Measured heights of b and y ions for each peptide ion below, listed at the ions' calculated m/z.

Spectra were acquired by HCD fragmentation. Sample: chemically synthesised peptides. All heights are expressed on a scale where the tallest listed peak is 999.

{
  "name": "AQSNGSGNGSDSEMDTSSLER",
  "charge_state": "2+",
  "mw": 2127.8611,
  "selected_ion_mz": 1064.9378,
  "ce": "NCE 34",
  "mzs": [175.119,287.135,304.162,417.246],
  "intensities": [999,154,141,727],
  "annotation": ["y1","b3","y2","y3"]
}

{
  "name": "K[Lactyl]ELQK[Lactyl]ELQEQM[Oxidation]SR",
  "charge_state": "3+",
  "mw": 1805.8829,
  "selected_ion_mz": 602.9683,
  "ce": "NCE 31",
  "mzs": [175.119,205.097,262.151,330.166,333.647,386.216,397.677,409.186,443.250,450.737,537.245,571.309,618.798,666.288,771.425,794.346,900.467,907.430,1036.473,1141.610],
  "intensities": [963,20,533,366,198,453,54,272,468,273,615,999,142,799,509,796,610,250,46,30],
  "annotation": ["y1","y3++","y2","b2","y5++","b5++","y6++","y3","b3","b6++","y4","b4","y9++","y5","b5","y6","b6","y7","y8","b8"]
}

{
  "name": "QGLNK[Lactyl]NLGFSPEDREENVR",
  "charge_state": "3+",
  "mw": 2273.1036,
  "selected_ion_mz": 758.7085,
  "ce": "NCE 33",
  "mzs": [175.119,186.087,299.171,388.230,401.712,413.214,459.225,517.273,572.273,615.789,646.315,689.323,717.834,774.376,802.417,831.398,879.426,931.456,988.477,1045.019,1073.530],
  "intensities": [331,95,113,68,245,61,102,42,156,262,30,153,999,473,127,748,176,316,363,138,187],
  "annotation": ["y1","b2","b3","y3","y6++","b4","y7++","y4","y9++","y10++","y5","y11++","y12++","y13++","y6","y14++","b15++","y15++","y16++","y17++","y18++"]
}

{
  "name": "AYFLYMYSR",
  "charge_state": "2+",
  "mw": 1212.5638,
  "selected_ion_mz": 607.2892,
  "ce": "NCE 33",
  "mzs": [175.119,235.108,262.151,382.176,425.214,556.255,719.318,832.402,979.471,1142.534],
  "intensities": [169,600,54,239,160,338,999,722,725,24],
  "annotation": ["y1","b2","y2","b3","y3","y4","y5","y6","y7","y8"]
}